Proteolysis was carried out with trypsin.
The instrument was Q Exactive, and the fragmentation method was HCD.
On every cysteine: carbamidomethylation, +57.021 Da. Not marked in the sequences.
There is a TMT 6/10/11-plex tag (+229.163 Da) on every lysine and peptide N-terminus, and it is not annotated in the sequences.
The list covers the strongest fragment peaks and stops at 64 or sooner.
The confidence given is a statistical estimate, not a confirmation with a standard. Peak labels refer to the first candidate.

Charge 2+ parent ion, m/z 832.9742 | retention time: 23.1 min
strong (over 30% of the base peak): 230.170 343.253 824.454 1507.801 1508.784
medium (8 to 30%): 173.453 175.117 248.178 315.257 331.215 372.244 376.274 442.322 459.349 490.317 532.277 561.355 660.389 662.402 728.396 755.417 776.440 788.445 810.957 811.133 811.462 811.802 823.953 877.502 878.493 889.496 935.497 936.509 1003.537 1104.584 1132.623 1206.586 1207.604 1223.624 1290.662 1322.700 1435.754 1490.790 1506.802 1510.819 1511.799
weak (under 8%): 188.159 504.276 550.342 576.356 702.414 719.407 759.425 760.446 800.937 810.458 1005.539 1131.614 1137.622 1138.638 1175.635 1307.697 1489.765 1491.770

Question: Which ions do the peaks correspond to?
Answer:
376.27  y1 +K
490.32  y2 +N
561.36  y3 +A
662.40  y4 +T
776.44  y5 +N
1223.62  y8 +W(diox)QT
343.25  b1 +L
442.32  b2 +V
660.39  b3 +W(diox)
788.45  b4 +Q
889.50  b5 +T
1003.54  b6 +N
1104.58  b7 +T
759.43  y5-NH3
1206.59  y8-NH3
315.26  a1
824.45  parent-NH3++
230.17  cleaved tag

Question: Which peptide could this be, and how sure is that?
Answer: LVW(diox)QTNTANK
Reliability: very likely, 90%

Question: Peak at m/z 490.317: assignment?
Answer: The ion at m/z 490.317 is y2, corresponding to the last 2 residues (NK), charge 1+.

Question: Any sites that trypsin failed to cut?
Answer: Missed cleavages: none.